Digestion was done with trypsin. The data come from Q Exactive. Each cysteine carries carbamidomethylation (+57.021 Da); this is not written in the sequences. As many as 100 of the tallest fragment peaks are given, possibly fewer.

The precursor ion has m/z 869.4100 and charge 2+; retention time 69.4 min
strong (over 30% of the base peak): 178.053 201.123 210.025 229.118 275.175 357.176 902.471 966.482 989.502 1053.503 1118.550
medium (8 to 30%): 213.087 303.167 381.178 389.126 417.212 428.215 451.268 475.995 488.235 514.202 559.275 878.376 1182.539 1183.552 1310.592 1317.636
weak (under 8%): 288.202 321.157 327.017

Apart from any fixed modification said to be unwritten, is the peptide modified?
Yes, as follows: oxidation on M11.

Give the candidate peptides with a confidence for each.
DLQAQESPEAM(+15.99)AYLR, confident, 99%

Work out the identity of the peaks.
288.202: y2 +LR | 451.268: y3 +Y | 966.482: y8 | 1053.503: y9 +S | 1182.539: y10 +E | 1310.592: y11 +Q | 229.118: b2 +DL | 357.176: b3 +Q | 428.215: b4 +A | 902.471: y8-CH4SO | 989.502: y9-CH4SO | 1118.550: y10-CH4SO | 1317.636: y12-CH4SO | 201.123: a2 | 1183.552: y10+i

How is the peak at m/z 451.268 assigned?
Ion y3 is the peak at m/z 451.268: the last 3 residues (YLR), charge 1+.